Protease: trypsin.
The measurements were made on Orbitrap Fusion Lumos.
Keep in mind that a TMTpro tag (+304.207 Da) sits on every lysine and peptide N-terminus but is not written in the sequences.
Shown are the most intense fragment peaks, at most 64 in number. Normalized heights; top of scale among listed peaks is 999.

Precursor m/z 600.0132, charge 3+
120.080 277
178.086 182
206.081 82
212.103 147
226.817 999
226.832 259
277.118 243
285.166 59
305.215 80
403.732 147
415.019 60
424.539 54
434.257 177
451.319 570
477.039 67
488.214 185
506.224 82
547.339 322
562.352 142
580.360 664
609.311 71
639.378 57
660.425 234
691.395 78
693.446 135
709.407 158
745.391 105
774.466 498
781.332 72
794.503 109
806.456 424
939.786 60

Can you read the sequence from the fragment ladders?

The precursor, m/z 600.0132 with charge state 3+, has neutral mass 1797.018 Da.

Beginning at water plus a proton (19.018), read the y ions from the C-terminus:
y1 451.319: +432.301 = K(+304.21)
y2 580.360: +129.041 = E
y3 709.407: +129.047 = E
y4 806.456: +97.049 = P
Delta mass, final y ion to intact peptide (MH+): 991.57 = an unassigned stretch

b ladder from the N-terminus, baseline proton = 1.007:
b1 434.257: +433.250 = E with the terminal +304.21
b2 547.339: +113.082 = L/I
b3 660.425: +113.086 = L/I
b4 774.466: +114.041 = N

The complement of y 806.456 lies 218.11 from b 774.466: a gap (could be A + F, in either order)

Sequence with mass gaps: ELLN[218.11 Da]PEEK. Leu and Ile weigh the same, so both are written L.

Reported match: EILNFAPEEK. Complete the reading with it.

- FA: calculated 218.106, observed 218.11
Total: 1797.017 Da calculated, 1797.018 Da from the precursor.

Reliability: secure
Matched peaks: {"580.360": "y2", "451.319": "y1", "774.466": "b4", "806.456": "y4", "547.339": "b2", "120.080": "Imm-F", "660.425": "b3", "434.257": "b1", "709.407": "y3", "403.732": "y4++", "562.352": "y2-H2O", "305.215": "cleaved tag", "691.395": "y3-H2O"}